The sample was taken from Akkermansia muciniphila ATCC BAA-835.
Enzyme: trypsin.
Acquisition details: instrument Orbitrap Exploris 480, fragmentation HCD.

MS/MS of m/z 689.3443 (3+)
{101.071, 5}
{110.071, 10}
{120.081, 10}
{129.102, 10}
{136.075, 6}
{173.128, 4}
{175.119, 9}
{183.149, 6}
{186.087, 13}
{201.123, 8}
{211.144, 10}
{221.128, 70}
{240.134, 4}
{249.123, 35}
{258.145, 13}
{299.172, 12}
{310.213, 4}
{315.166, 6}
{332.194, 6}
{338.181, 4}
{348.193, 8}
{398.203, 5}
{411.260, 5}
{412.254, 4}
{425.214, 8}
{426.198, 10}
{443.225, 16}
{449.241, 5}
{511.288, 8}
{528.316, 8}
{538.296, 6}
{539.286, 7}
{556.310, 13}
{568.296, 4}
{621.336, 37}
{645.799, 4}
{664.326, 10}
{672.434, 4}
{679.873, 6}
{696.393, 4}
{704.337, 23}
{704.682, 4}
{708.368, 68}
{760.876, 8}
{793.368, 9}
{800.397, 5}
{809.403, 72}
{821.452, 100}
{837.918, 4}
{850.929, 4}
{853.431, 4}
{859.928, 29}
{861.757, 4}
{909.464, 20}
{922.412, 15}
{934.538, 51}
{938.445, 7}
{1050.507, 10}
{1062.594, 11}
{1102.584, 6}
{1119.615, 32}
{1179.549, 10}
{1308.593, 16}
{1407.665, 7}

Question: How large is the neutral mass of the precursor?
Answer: 2065.011 Da, found by subtracting 1.00728 from the m/z and multiplying the difference by 3.

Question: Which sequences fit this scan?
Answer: TFVTPLVEEKEEGMAMVR
Conf.: 0.90

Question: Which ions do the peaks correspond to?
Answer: 175.119: y1; 664.326: y6; 793.368: y7; 922.412: y8; 1050.507: y9; 1179.549: y10; 1308.593: y11; 1407.665: y12; 704.337: y12++; 760.876: y13++; 809.403: y14++; 859.928: y15++; 909.464: y16++; 249.123: b2; 348.193: b3; 449.241: b4; 645.799: y11-H2O++; 800.397: y14-H2O++; 850.929: y15-H2O++; 221.128: a2; 173.128: internal VT-CO; 183.149: internal PL-CO; 201.123: internal VT; 211.144: internal PL; 310.213: internal PLV; 411.260: internal VTPL; 568.296: internal PLVEE; 696.393: internal PLVEEK; 120.081: Imm-F
Further peaks fit a co-eluting peptide: SGIGQILSPSVYR/2 at m/z 688.88, with 258.145: b3; 315.166: b4; 338.181: y2; 443.225: b5; 556.310: b6; 621.336: y5; 708.368: y6; 821.452: y7; 934.538: y8; 1062.594: y9; 1119.615: y10